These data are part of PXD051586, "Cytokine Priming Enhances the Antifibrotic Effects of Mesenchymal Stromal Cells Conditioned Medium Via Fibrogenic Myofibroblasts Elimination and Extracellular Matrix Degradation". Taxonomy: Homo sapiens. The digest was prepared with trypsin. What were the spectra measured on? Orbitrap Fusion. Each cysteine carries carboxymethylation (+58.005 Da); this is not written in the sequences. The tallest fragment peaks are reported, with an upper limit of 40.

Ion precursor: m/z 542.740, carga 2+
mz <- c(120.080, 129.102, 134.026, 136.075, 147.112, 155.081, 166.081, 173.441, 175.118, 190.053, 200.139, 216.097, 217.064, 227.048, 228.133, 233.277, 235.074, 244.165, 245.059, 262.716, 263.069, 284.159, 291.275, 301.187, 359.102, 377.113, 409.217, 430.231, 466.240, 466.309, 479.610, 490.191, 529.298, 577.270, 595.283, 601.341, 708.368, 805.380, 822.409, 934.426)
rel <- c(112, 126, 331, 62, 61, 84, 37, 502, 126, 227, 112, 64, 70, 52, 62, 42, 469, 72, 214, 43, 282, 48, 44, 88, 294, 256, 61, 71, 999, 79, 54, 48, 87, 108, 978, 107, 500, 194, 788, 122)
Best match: CTNLEGSFR (99%)
Modified residues: only the fixed ones
Theoretical neutral mass: 1083.4655 Da
Bonds covered: 6 of 8
Species: Homo sapiens
Marked peaks:
- y1, 175.118
- y3, 409.217
- y4, 466.240
- y5, 595.283
- y6, 708.368
- y7, 822.409
- b2, 263.069
- b3, 377.113
- b4, 490.191
- y5-18, 577.270
- y7-17, 805.380
- b2-18, 245.059
- b3-18, 359.102
- a1, 134.026
- a2, 235.074
- internal NL-28, 200.139
- internal TN, 216.097
- internal NL, 228.133
- imm F, 120.080